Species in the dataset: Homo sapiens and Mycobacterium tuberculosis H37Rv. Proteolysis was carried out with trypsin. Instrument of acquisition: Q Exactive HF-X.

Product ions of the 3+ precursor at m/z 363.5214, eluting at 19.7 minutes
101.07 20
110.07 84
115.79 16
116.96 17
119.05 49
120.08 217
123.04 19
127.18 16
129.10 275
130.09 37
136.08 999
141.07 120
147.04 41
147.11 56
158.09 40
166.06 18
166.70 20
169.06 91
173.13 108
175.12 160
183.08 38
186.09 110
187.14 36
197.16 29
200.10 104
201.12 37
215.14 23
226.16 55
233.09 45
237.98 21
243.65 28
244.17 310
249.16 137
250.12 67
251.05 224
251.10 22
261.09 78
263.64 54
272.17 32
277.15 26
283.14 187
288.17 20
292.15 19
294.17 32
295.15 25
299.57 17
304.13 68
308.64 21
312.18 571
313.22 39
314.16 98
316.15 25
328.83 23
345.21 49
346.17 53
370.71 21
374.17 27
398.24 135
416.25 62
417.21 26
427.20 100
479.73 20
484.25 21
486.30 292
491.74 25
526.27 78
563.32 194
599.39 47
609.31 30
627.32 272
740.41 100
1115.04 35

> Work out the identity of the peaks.
136.08 -> Imm-Y; 312.18 -> y2; 627.32 -> y5; 175.12 -> y1; 249.16 -> internal YL-28; 186.09 -> b2; 173.13 -> internal TV-28; 740.41 -> y6; 427.20 -> y3; 314.16 -> y5^2; 169.06 -> b2-17; 110.07 -> Imm-H; 526.27 -> y4; 263.64 -> y4^2; 158.09 -> a2; 201.12 -> internal TV; 187.14 -> internal LT-28; 294.17 -> y2-18; 609.31 -> y5-18; 277.15 -> internal YL; 295.15 -> y2-17; 316.15 -> internal TVD; 215.14 -> internal LT; 370.71 -> y6^2

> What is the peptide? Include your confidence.
ANYLTVDHR
Probability correct: 99%

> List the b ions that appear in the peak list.
b2.

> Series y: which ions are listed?
y1, y2, y3, y4, y5 and y6.

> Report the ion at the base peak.
m/z 136.08 is identified as Imm-Y, representing the immonium ion of tyrosine.

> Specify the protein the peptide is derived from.
Putative cytochrome P450 140 (cyp140, P9WPL9, Mycobacterium tuberculosis), residues 59 to 67.